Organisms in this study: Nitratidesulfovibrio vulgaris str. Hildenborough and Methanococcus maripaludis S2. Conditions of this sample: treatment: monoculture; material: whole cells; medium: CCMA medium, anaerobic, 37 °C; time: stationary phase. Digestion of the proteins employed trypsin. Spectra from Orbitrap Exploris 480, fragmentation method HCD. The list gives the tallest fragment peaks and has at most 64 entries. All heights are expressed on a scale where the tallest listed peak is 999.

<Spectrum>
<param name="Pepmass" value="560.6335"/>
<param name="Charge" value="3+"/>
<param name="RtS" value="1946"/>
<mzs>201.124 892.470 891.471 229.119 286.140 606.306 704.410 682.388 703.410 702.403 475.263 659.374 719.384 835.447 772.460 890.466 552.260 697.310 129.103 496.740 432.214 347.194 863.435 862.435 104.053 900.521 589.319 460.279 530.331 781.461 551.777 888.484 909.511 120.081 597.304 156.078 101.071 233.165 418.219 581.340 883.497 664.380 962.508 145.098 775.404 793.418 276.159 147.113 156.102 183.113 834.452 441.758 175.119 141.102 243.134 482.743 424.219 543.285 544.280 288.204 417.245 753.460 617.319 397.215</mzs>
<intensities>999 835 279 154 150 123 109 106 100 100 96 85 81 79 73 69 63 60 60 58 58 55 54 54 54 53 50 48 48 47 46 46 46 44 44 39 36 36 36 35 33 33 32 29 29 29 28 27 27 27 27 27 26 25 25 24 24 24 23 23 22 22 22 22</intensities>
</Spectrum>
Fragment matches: {"y1": 175.12, "y4": 475.26, "y5": 606.31, "y6": 719.38, "b8": 862.44, "a2": 145.10, "immonium M": 104.05, "immonium F": 120.08, "b8 iso1": 863.44}
Candidate: TAFKVADEVLMNSVR (probable, 90%)
PTMs: none | Elemental formula: C73H122N20O23S | Error: +4.4 ppm | Bonds covered: 5 of 14 | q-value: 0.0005
Probably mixed in: VRIPDTVQIEIELR [z=3] - y2 288.20, y3 417.25, y4 530.33, b5 581.34, y5 659.37, b6 682.39, y6 772.46, b7 781.46, y7 900.52, b8 909.51